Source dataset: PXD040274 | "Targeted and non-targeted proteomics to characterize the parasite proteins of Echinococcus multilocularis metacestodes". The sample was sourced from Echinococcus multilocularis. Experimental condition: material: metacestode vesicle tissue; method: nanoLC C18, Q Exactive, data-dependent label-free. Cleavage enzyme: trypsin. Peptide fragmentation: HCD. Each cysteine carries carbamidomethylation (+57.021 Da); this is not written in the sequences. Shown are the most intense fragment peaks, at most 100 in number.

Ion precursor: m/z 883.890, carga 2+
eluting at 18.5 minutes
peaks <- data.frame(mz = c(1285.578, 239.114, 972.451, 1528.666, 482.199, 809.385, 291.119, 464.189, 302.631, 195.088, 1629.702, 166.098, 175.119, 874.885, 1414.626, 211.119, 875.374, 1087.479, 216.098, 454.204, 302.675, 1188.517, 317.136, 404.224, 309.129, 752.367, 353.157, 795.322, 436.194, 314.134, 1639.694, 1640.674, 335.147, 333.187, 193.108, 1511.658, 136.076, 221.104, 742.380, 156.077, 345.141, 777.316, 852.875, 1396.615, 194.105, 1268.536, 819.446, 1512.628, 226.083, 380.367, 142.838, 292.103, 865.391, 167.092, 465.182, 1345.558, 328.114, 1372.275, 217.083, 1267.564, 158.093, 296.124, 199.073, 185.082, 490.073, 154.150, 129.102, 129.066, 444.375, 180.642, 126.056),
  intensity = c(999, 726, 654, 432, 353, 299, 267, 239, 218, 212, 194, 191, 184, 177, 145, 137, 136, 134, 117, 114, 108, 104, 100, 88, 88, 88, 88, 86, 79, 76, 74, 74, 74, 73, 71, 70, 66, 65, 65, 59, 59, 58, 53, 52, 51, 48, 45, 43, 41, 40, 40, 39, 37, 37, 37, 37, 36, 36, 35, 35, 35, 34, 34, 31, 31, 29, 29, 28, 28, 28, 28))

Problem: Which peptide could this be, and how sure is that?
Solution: {"HTNEPTDYGGYQASAR": "99%"}

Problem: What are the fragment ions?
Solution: imm(Y) at 136.076, y1-NH3 at 158.093, y1 at 175.119, a2 at 211.119, int TN at 216.098, int TD at 217.083, b2-H2O at 221.104, b2 at 239.114, int PTD-H2O at 296.124, int PTD at 314.134, y3 at 333.187, b3-H2O at 335.147, int TNE at 345.141, b3 at 353.157, y4 at 404.224, a4 at 454.204, b4-H2O at 464.189, b4 at 482.199, y7 at 752.367, b7-H2O at 777.316, b7 at 795.322, y8 at 809.385, precursor-H2O²⁺ at 874.885, precursor-NH3²⁺ at 875.374, y9 at 972.451, y10 at 1087.479, y11 at 1188.517, y12-H2O at 1267.564, y12 at 1285.578, y13-H2O at 1396.615, y13 at 1414.626, y14 at 1528.666, y15 at 1629.702